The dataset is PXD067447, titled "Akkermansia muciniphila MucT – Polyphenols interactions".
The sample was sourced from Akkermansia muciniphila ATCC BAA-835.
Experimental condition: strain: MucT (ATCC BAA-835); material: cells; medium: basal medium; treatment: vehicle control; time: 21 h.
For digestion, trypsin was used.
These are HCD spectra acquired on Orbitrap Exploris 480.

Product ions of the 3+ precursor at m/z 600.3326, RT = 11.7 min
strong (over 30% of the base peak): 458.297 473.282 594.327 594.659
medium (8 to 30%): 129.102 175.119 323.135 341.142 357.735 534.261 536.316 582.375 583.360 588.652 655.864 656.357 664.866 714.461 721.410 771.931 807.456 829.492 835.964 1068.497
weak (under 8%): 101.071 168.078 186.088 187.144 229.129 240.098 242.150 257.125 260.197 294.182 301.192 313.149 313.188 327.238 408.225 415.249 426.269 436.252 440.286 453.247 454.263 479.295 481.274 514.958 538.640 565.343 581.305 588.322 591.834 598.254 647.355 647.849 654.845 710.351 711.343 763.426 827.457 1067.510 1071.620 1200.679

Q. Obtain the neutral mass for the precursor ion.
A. 1797.976 Da; that is (m/z − 1.00728) times 3.

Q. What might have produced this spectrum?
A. QGATLQENKDIKGQIR
Conf.: 0.99
Runners-up: none close

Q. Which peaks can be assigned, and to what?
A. y1+ (175.119), y4+ (473.282), y5++ (301.192), y6+ (714.461), y6++ (357.735), y7+ (829.492), y7++ (415.249), y8++ (479.295), y9+ (1071.620), y9++ (536.316), y10+ (1200.679), y11++ (664.866), y12++ (721.410), y13++ (771.931), y13+++ (514.958), y14++ (807.456), y14+++ (538.640), y15++ (835.964), b2+ (186.088), b3+ (257.125), y10-H2O++ (591.834), y11-H2O++ (655.864), y11-NH3++ (656.357), y13-NH3++ (763.426), y15-NH3++ (827.457), b2-H2O+ (168.078), b3-NH3+ (240.098), b4-NH3+ (341.142), b5-H2O+ (453.247), b6-H2O+ (581.305), b7-H2O+ (710.351), b10-H2O+ (1067.510), b10-NH3+ (1068.497), b10-H2O++ (534.261), b12-H2O++ (654.845), a1+ (101.071), a3+ (229.129), parent-H2O+++ (594.327), parent-NH3+++ (594.659), internal LQ (242.150)